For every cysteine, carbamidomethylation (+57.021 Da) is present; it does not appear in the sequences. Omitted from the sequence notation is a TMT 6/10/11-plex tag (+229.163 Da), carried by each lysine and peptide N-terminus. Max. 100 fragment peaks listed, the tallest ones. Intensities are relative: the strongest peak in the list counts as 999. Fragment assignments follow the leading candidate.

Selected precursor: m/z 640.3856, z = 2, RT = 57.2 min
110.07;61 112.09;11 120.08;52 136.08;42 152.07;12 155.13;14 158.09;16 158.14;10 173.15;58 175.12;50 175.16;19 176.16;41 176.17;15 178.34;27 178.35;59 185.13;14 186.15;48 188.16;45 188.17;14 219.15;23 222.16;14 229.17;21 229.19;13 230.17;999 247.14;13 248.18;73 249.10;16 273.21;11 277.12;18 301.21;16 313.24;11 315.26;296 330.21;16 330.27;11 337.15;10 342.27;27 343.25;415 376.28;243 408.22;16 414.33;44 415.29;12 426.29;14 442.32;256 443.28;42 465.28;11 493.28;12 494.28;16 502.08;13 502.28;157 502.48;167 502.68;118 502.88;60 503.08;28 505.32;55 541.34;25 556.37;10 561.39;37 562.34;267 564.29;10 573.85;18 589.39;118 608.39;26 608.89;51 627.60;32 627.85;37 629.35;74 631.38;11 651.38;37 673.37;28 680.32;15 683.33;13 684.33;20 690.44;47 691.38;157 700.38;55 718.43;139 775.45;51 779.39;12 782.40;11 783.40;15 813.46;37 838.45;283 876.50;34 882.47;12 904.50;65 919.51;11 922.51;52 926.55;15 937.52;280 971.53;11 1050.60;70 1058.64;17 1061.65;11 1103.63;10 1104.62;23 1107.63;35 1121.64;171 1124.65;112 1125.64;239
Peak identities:
- y1 +K, 376.28
- y2 +E, 505.32
- y4 +GE, 691.38
- y5 +F, 838.45
- y6 +V, 937.52
- b1 +L, 343.25
- b2 +V, 442.32
- b3 +F, 589.39
- b5 +GE, 775.45
- b6 +E, 904.50
- y4-H2O, 673.37
- y6-H2O, 919.51
- a1, 315.26
- a2, 414.33
- a3, 561.39
- a6, 876.50
- precursor-H2O^2+, 631.38
- imm F, 120.08
- intact tag, 230.17
Putative peptide: LVFGEEK
P(correct): 50%
Other candidates: LVFEGEK (45%)

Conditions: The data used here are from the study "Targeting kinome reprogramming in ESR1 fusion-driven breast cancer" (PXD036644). The study's record names Homo sapiens and Mus musculus. The sample: material: patient-derived xenograft tumor; clinical group: ER-positive breast cancer; fraction: 04. Enzymatic digestion was performed using trypsin. Spectra were acquired by HCD fragmentation; the instrument was LTQ Orbitrap.